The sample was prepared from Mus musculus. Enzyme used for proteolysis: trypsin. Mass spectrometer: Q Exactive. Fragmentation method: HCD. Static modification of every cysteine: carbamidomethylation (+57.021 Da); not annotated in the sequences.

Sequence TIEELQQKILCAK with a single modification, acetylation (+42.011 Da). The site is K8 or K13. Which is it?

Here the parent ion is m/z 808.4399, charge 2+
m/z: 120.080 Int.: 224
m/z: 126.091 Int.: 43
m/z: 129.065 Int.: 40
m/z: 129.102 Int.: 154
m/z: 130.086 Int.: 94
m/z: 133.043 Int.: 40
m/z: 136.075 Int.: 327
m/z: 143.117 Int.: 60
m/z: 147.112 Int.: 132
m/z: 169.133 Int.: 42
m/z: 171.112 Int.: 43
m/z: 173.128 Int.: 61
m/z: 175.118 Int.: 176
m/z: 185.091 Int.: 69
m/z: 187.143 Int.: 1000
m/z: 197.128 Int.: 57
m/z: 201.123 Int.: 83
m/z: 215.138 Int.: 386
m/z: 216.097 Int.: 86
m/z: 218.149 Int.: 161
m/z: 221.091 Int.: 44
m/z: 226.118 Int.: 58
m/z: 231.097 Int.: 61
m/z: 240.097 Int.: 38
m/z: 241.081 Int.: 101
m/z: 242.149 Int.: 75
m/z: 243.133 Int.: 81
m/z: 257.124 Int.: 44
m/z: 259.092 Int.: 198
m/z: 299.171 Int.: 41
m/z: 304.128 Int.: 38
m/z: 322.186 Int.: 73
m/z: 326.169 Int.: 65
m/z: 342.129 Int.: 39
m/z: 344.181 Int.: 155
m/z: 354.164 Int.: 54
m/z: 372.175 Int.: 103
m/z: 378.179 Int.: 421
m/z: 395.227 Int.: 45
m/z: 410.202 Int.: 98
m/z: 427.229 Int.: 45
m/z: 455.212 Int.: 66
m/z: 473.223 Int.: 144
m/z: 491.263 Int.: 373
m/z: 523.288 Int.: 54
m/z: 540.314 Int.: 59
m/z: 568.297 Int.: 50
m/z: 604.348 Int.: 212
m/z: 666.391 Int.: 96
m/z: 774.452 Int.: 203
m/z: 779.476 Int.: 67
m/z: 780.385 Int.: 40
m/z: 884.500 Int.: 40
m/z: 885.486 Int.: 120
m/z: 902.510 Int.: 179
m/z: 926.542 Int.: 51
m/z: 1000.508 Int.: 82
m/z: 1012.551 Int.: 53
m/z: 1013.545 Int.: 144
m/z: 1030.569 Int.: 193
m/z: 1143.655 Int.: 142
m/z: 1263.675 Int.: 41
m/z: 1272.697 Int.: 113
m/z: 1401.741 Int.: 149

Site = K8; peptide = TIEELQQK(ac)ILCAK. The assignment to K8 agrees with y3 at 378.179, y4 at 491.263 and y5 at 604.348, while the assignment to K13 does not.

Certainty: 0.90
Fragment ions: 187.143 a2, 378.179 y3, 215.138 b2, 491.263 y4, 604.348 y5, 774.452 y6, 259.092 EE internal, 1030.569 y8, 902.510 y7, 218.149 y2, 344.181 b3, 129.102 y1-18, 1401.741 y11, 1013.545 y8-17, 473.223 b4, 1143.655 y9, 147.112 y1, 885.486 y7-17, 1272.697 y10, 372.175 IEE internal, 241.081 EE-18 internal, 130.086 y1-17, 201.123 y2-17, 243.133 IE internal, 242.149 LQ internal, 455.212 b4-18, 326.169 b3-18, 231.097 EE-28 internal, 143.117 immonium K(ac), 540.314 LQQK(ac) internal, 197.128 b2-18, 354.164 IEE-18 internal, 568.297 b5-18, 427.229 QQK(ac) internal, 257.124 QQ internal, 126.091 immonium K(ac)-17, 299.171 QK(ac) internal, 133.043 immonium C(cam)